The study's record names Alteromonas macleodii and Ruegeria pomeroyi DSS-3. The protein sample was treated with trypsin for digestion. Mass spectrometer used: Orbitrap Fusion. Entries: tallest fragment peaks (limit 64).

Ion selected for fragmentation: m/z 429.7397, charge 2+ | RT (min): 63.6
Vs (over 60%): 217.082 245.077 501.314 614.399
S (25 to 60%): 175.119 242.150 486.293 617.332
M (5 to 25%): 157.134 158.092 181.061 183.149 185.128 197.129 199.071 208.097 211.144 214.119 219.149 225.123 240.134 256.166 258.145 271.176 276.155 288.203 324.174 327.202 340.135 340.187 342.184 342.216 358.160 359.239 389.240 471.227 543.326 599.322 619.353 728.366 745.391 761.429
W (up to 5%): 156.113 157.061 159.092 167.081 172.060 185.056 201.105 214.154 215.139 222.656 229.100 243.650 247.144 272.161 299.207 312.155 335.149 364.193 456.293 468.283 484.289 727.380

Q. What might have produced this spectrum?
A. LQMPLEK (prob. 0.90)

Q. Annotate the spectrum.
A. 214.154 (a2), 225.123 (b2-NH3), 242.150 (b2), 243.650 (y4++), 258.145 (y2-H2O), 276.155 (y2), 340.187 (int. PLE), 342.184 (int. MPL), 364.193 (y6-H2O++), 389.240 (y3), 468.283 (y4-H2O), 471.227 (int. MPLE), 486.293 (y4), 599.322 (y5-H2O), 617.332 (y5), 727.380 (y6-H2O), 728.366 (y6-NH3), 745.391 (y6)
Further peaks fit a co-eluting peptide: DELAAALR (2+), giving 175.119 (y1), 245.077 (b2), 288.203 (y2), 358.160 (b3), 359.239 (y3), 501.314 (y5), 614.399 (y6)